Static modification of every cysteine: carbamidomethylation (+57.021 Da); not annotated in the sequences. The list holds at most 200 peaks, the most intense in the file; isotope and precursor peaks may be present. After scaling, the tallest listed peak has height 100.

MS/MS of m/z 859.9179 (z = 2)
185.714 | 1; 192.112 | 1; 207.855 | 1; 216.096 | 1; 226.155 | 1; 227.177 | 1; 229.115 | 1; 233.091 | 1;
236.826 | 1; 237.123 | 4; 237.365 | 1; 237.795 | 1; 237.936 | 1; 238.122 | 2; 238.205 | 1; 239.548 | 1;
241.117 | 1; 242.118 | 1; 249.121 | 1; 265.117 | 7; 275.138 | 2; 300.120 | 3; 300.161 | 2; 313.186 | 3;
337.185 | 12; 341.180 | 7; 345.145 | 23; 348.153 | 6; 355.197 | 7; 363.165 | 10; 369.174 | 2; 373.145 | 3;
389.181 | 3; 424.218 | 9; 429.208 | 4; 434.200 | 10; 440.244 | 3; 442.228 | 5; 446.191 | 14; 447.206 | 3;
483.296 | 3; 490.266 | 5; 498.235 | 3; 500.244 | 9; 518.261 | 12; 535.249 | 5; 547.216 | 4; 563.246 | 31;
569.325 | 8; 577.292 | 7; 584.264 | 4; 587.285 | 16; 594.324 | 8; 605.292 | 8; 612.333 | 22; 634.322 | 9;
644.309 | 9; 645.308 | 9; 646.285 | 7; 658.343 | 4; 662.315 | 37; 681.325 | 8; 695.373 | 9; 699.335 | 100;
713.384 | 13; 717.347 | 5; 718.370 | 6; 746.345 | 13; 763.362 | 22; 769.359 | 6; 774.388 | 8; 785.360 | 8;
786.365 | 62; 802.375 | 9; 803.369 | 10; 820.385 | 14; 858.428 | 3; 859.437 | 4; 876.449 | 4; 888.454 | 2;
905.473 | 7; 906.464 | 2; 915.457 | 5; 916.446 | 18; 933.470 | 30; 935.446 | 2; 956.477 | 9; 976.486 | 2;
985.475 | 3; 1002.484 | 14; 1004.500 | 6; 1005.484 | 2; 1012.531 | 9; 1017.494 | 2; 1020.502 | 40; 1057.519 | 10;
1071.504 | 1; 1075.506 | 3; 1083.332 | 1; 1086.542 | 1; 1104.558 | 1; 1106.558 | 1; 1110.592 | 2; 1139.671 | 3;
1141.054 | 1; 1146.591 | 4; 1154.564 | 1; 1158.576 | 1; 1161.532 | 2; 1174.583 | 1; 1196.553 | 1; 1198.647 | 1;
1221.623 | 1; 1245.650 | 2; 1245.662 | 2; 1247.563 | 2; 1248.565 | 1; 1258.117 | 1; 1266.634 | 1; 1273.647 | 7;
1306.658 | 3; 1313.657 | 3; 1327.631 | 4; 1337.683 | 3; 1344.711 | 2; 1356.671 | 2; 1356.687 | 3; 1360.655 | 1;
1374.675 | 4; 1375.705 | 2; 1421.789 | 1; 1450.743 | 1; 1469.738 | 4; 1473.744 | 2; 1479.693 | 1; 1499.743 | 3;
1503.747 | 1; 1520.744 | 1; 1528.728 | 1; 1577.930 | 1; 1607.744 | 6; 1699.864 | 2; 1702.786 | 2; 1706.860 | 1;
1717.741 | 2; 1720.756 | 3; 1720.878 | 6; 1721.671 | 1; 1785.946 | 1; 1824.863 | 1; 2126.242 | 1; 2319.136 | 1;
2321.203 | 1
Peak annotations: y2 (345.145); y3 (446.191); y6 (699.335); y7 (786.365); y9 (956.477); y10 (1057.519); y13 (1356.671); y14 (1503.747); b2 (216.096); b3 (363.165); b4 (434.200); b5 (563.246); b6 (662.315); b7 (763.362); b8 (820.385); b9 (933.470); b10 (1020.502); b12 (1174.583); b13 (1273.647); b14 (1374.675); y5-H2O (584.264); y6-H2O (681.325); b6-H2O (644.309); b7-NH3 (746.345); b8-H2O (802.375); b9-H2O (915.457); b9-NH3 (916.446); b10-H2O (1002.484); b14-H2O (1356.687); b15-NH3 (1520.744); a5 (535.249); a6 (634.322); a9 (905.473); a13 (1245.650); int TY-CO (237.123); int TY (265.117); int SPGV (341.180); int FAE (348.153); int GLSP (355.197); int PGVTY (518.261)
Proposed sequence: NTFAEVTGLSPGVTYY, probability 0.99
PTMs: none | Chemical formula: C79H115N17O26 | Calculated monoisotopic mass: 1717.8199 Da | Mass error: +0.8 ppm | Cleavages seen: 12 of 15 | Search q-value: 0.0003 | Neutral mass: 1717.821 Da

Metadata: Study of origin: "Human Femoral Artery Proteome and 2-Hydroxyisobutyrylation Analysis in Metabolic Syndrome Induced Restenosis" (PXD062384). Origin (species): Homo sapiens. Digestion: trypsin. What were the spectra measured on? timsTOF Pro. Fragments with a clear isotope pattern were recalculated as singly charged ions.